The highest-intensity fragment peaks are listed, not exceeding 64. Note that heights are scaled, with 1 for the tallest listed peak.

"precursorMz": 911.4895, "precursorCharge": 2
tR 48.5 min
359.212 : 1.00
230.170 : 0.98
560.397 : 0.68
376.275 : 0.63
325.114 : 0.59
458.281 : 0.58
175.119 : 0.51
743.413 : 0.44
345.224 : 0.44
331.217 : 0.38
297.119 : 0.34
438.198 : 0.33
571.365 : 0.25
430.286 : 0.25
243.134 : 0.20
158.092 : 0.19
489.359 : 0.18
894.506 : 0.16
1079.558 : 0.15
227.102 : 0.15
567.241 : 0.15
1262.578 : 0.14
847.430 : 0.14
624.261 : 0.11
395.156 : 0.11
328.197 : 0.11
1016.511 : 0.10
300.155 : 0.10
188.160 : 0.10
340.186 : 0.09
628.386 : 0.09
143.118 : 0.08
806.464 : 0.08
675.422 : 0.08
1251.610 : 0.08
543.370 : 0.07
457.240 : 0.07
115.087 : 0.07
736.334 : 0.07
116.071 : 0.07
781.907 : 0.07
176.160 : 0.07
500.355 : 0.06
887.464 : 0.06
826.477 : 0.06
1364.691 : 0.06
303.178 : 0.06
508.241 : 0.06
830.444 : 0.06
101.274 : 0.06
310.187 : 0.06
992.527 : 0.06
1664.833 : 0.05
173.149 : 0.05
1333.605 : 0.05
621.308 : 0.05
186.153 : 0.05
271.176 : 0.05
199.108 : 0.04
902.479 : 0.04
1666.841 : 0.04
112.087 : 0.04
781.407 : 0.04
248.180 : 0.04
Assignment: (tmt)-EVLGDSGEMDALK(tmt)
Certainty: 0.99
Also possible: none in contention
Modifications: a TMT 6/10/11-plex tag on the N-terminus and a TMT 6/10/11-plex tag on K13
Explained intensity: 57%
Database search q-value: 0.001
From protein: Sodium channel protein type 4 subunit alpha (Scn4a, Q9ER60)
Protein positions: 1680-1692
Species: Mus musculus
Measured neutral mass: 1820.964 Da
Fragment assignments: 376.275 = y1, 489.359 = y2, 560.397 = y3, 675.422 = y4, 806.464 = y5, 992.527 = y7, 1079.558 = y8, 1251.610 = y10, 1364.691 = y11, 359.212 = b1, 458.281 = b2, 571.365 = b3, 628.386 = b4, 743.413 = b5, 830.444 = b6, 887.464 = b7, 1016.511 = b8, 1262.578 = b10, 1333.605 = b11, 331.217 = a1, 430.286 = a2, 543.370 = a3, 902.479 = precursor-H2O 2+, 300.155 = int DAL, 230.170 = cleaved tag

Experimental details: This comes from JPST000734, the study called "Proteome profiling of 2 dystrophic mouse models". Organism(s): Mus musculus. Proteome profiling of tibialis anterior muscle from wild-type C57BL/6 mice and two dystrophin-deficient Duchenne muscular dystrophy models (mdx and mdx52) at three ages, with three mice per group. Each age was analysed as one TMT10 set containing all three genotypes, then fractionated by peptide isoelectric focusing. Conditions of this sample: strain: C57BL/6 background; material: tibialis anterior muscle; health: mixed: healthy and Duchenne muscular dystrophy models; time: 16 weeks of age; multiplexed genotypes: wild type, mdx, mdx52 (3 mice each); fraction: IEF fraction 08. Proteolysis was carried out with trypsin. Run on Q Exactive, fragmented with HCD.